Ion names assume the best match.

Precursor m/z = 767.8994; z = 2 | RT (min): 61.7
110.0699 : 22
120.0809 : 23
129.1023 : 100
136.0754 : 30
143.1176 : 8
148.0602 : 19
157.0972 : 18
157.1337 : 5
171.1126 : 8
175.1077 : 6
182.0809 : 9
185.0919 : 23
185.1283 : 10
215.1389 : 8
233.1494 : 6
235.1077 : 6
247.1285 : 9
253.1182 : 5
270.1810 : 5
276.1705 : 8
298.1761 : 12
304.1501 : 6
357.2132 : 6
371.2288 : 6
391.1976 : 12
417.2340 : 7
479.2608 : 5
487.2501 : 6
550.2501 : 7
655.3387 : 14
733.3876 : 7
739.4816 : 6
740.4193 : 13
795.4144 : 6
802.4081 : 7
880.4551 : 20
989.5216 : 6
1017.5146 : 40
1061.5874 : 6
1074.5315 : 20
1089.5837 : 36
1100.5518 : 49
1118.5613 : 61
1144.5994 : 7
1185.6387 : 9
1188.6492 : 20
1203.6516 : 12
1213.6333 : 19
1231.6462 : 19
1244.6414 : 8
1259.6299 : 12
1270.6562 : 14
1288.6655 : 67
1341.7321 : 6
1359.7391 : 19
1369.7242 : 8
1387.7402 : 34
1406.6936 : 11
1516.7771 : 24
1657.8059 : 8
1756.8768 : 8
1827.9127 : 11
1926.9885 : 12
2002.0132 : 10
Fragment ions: 148.0602 = y1; 247.1285 = y2; 304.1501 = y3; 417.2340 = y4; 655.3387 = y6; 802.4081 = y7; 1144.5994 = y10; 1259.6299 = y11; 1406.6936 = y12; 276.1705 = b2; 391.1976 = b3; 733.3876 = b6; 880.4551 = b7; 1017.5146 = b8; 1118.5613 = b9; 1231.6462 = b10; 1288.6655 = b11; 1387.7402 = b12; 1100.5518 = b9-H2O; 1213.6333 = b10-H2O; 1270.6562 = b11-H2O; 1369.7242 = b12-H2O; 989.5216 = a8; 1203.6516 = a10; 1359.7391 = a12; 129.1023 = int GV-CO; 143.1176 = int IG-CO; 157.0972 = int GV; 171.1126 = int IG; 215.1389 = int TI; 270.1810 = int IGV; 371.2288 = int TIGV; 110.0699 = imm. H; 120.0809 = imm. F
Interpretation: KFDTQLFHTIGVE
Probability: 0.99
Modifications: none | Formula: C71H107N17O21 | Mass error: +1.0 ppm | Explained intensity: 67% | Bond coverage: 10 of 12 | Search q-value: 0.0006 | From protein: Ras-related protein Rab-9A (RAB9A, P51151) | Protein's organism: Homo sapiens | Measured neutral mass: 1533.784 Da

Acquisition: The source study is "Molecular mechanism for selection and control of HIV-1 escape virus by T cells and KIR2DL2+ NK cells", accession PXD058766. Species in the dataset: Homo sapiens and Human immunodeficiency virus 1. Conditions of this sample: strain: CD4.221-C*12:02; material: B lymphoblastoid cells; treatment: HIV-1 NL4-3 PolV472A infection; genotype: virus Pol V472A mutant; time: 3 days post infection; extract: HLA class I peptides (W6/32 immunoprecipitation); fraction: even fraction pool. Digestion enzyme: none used. Acquisition instrument: Q Exactive HF.